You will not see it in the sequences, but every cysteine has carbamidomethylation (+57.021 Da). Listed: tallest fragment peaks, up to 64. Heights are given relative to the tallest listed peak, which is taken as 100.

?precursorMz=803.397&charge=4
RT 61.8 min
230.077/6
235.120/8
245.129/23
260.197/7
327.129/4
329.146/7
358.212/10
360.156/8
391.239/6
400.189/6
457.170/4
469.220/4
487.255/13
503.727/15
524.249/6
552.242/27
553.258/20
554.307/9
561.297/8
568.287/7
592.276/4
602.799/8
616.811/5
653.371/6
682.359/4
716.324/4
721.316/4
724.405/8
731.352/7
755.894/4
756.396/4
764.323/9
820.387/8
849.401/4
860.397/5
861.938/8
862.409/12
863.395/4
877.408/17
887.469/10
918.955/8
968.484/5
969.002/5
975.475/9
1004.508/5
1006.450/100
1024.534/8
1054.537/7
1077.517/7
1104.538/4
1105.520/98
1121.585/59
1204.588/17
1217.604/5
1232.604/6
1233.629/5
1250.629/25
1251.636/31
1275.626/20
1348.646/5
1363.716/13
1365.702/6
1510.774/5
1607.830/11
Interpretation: N[+0.9840]AVEHPDIEVVAVNDPFIEPHYAVYMLK 0.85
Theoretical neutral mass: 3209.5743 Da
Backbone bonds with an ion: 21 of 27
Source protein: Glyceraldehyde-3-phosphate dehydrogenase (FUG_LOCUS356247, A0A2H3FL45)
Location: 21-48
Precursor neutral mass: 3209.559 Da
Residues whose order the peaks leave open: N1-H5, P6-D7, L27-K28
Ions assigned:
260.197 → y_2
391.239 → y_3
554.307 → y_4
653.371 → y_5
724.405 → y_6
887.469 → y_7
1024.534 → y_8
1121.585 → y_9
561.297 → y_9++
1250.629 → y_10
1363.716 → y_11
682.359 → y_11++
1510.774 → y_12
755.894 → y_12++
1607.830 → y_13
861.938 → y_14++
918.955 → y_15++
968.484 → y_16++
552.242 → b_5
764.323 → b_7
877.408 → b_8
1006.450 → b_9
503.727 → b_9++
1105.520 → b_10
553.258 → b_10++
1204.588 → b_11
602.799 → b_11++
1275.626 → b_12
616.811 → y_10-H2O++
524.249 → a_5
1077.517 → a_10
230.077 → internal ND
235.120 → internal HP
245.129 → internal PF
327.129 → internal NDP
329.146 → internal VND
358.212 → internal PFI
360.156 → internal DPF
469.220 → internal PHYA
487.255 → internal PFIE
568.287 → internal PHYAV
731.352 → internal PHYAVY
756.396 → y_12++ 13C
1251.636 → y_10 13C

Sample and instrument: The origin of the sample is Fusarium graminearum. Sample details: extract: stress granule-enriched fraction. Proteolytic enzyme: trypsin. Mass spectrometer: Q Exactive.